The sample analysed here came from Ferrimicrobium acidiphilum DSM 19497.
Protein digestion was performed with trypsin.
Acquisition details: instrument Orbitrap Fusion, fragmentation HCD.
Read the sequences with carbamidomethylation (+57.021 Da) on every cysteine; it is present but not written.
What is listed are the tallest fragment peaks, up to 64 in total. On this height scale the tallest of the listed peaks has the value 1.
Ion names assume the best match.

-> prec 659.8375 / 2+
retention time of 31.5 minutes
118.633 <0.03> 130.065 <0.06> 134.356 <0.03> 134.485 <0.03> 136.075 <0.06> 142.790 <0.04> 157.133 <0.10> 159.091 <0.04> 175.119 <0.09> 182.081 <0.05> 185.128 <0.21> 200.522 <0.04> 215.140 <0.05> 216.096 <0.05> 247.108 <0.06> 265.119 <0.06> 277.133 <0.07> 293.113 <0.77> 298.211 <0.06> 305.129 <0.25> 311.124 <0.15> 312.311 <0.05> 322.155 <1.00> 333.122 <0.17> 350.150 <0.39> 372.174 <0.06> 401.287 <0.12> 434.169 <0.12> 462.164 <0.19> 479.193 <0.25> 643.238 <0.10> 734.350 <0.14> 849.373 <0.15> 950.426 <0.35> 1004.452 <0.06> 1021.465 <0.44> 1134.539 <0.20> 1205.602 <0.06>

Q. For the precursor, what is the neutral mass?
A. By the relation M = (m/z − 1.00728) × 2, M is 1317.660 Da.

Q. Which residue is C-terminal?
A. Arginine, written R.

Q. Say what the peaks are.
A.
  175.119 y1 +R
  734.350 y6
  849.373 y7 +D
  950.426 y8 +T
  1021.465 y9 +A
  1134.539 y10 +I
  1205.602 y11 +A
  185.128 b2 +IA
  298.211 b3 +I
  1004.452 y9-17
  157.133 a2

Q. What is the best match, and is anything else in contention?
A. IAIATDEMDIAR
Certainty: near certain

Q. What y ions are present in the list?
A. y1, y6, y7, y8, y9, y10 and y11.

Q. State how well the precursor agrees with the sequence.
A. That is an error of +0.5 ppm, since the calculated m/z is 659.8372.

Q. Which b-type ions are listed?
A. b2 and b3.